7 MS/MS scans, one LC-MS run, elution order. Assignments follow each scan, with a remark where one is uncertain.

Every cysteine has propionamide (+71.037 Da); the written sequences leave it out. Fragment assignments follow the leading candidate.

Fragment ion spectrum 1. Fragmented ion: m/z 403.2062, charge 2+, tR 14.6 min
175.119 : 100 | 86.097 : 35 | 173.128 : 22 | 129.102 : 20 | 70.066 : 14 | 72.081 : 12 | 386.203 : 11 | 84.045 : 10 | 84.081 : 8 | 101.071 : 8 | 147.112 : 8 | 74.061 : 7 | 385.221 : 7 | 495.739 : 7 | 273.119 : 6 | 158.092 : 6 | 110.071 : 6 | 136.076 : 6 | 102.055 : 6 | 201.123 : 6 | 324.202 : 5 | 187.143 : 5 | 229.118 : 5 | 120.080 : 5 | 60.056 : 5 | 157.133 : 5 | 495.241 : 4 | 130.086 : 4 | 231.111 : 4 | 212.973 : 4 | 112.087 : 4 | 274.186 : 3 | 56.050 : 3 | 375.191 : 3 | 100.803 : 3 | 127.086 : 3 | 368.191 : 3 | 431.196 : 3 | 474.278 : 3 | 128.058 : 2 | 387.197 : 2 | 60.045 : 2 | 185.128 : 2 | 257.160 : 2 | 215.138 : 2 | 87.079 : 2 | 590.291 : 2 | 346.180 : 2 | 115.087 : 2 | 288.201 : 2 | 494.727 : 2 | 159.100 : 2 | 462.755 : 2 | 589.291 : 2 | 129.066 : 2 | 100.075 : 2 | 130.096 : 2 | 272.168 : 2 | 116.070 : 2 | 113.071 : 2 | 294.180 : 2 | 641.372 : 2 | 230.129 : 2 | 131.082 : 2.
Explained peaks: -
First choice: unassigned

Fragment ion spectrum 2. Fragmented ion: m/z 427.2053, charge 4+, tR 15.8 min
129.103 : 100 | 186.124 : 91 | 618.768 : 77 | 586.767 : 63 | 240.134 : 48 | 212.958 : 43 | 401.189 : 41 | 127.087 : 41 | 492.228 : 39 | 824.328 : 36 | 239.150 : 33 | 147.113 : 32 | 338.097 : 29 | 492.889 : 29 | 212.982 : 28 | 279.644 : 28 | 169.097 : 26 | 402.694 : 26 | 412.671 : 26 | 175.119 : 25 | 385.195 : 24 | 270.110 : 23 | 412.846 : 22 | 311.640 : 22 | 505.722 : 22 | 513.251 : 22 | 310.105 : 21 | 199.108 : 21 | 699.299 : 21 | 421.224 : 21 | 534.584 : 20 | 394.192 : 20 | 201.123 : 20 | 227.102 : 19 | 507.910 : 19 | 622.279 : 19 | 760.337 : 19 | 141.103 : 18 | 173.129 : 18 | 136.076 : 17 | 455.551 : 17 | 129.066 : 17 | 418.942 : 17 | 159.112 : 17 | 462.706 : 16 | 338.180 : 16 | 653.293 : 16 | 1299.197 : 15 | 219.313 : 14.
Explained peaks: 136.076 = imm(Y), 175.119 = y1+, 186.124 = a2+, 279.644 = y4-CH4SO++, 311.640 = y4++, 338.180 = y2+, 412.671 = y6++, 412.846 = y10+++, 455.551 = y11+++, 505.722 = y8++, 586.767 = y10-CH4SO++, 618.768 = y10++, 622.279 = y4+, 760.337 = y6-CH4SO+, 824.328 = y6+
First choice: NVQKPESVSDHM[Oxidation]YR (probable, 90%)
Modified residues: oxidation on M12
Elemental formula: C71H112N22O25S
Monoisotopic mass: 1704.7890 Da
Organism: Bos taurus

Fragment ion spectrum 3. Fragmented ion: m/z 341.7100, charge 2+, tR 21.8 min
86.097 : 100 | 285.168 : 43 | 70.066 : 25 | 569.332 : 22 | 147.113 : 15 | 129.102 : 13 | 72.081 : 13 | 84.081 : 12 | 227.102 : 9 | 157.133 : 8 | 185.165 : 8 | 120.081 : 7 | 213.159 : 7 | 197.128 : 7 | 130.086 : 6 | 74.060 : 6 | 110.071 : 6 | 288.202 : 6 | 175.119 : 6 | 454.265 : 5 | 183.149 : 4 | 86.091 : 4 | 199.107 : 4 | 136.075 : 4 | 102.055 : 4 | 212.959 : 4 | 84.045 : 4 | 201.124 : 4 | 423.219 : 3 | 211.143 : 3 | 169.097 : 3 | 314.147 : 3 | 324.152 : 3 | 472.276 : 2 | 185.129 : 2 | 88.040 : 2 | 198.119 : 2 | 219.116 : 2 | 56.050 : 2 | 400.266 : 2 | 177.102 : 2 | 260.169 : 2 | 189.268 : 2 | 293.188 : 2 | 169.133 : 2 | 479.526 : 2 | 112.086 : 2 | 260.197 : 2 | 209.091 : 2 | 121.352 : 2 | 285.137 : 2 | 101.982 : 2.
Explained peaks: -
First choice: none found

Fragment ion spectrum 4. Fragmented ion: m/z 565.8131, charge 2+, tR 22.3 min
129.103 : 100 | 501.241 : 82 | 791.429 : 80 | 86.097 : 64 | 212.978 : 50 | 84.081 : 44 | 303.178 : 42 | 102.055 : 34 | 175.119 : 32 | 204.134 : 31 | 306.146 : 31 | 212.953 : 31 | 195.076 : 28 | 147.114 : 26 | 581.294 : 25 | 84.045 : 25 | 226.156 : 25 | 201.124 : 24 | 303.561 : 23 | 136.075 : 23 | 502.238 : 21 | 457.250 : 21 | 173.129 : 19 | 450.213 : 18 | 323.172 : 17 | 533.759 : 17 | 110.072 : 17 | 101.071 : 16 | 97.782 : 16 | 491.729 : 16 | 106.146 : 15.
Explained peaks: -
First choice: no confident match

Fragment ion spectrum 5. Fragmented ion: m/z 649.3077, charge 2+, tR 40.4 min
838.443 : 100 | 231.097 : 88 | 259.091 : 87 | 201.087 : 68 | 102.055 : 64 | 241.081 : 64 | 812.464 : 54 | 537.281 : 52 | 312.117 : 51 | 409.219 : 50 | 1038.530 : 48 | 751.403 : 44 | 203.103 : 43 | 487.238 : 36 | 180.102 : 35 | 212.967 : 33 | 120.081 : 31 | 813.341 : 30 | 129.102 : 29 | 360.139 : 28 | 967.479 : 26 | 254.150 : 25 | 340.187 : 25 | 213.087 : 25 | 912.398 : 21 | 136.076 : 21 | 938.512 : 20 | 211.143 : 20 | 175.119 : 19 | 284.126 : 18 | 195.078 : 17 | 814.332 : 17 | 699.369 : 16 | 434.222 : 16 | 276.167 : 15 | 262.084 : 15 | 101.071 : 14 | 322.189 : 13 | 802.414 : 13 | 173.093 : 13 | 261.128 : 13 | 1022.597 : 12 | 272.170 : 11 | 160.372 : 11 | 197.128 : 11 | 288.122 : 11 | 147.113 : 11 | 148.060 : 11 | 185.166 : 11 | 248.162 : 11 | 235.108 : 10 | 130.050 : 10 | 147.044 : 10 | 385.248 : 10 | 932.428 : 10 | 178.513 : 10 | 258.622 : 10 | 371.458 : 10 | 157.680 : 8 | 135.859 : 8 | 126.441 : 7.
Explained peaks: -
First choice: no reliable match

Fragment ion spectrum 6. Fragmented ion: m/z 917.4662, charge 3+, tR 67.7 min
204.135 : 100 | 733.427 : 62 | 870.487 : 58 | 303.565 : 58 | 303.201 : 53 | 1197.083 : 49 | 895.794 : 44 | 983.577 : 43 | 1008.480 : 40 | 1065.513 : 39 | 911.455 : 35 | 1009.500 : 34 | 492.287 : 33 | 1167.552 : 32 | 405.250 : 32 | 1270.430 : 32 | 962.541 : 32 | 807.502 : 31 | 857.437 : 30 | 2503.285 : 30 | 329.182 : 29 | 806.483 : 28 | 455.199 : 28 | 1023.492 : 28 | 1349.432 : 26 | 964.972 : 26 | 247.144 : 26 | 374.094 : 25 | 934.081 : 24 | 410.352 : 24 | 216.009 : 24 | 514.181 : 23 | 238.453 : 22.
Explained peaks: -
First choice: unidentified

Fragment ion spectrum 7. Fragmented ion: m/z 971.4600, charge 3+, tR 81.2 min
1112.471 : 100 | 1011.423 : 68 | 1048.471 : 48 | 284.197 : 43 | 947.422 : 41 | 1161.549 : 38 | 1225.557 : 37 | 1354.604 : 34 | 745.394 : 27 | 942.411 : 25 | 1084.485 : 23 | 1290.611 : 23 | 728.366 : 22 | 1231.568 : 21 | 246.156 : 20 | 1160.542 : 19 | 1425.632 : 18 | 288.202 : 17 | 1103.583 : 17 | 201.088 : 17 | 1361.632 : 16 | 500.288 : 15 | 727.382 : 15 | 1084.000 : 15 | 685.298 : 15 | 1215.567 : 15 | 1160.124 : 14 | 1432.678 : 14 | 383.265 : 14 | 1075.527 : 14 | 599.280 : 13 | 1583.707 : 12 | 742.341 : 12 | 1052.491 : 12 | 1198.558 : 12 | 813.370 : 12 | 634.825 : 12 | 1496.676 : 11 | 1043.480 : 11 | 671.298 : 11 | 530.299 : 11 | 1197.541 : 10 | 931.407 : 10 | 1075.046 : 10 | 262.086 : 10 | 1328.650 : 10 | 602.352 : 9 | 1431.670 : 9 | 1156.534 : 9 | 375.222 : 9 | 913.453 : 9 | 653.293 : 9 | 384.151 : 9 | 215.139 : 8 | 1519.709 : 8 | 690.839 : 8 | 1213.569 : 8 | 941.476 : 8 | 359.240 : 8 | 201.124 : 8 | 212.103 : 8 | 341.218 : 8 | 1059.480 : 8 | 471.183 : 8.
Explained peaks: -
First choice: no confident match

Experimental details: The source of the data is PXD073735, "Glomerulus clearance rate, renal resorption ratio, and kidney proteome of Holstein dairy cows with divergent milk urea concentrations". The sample derives from Bos taurus. Recorded for this sample: strain: German Holstein; material: kidney cortex and medulla; medium: total mixed ration, 15% crude protein. Proteins were subjected to digestion with trypsin. MS instrument: Q Exactive HF.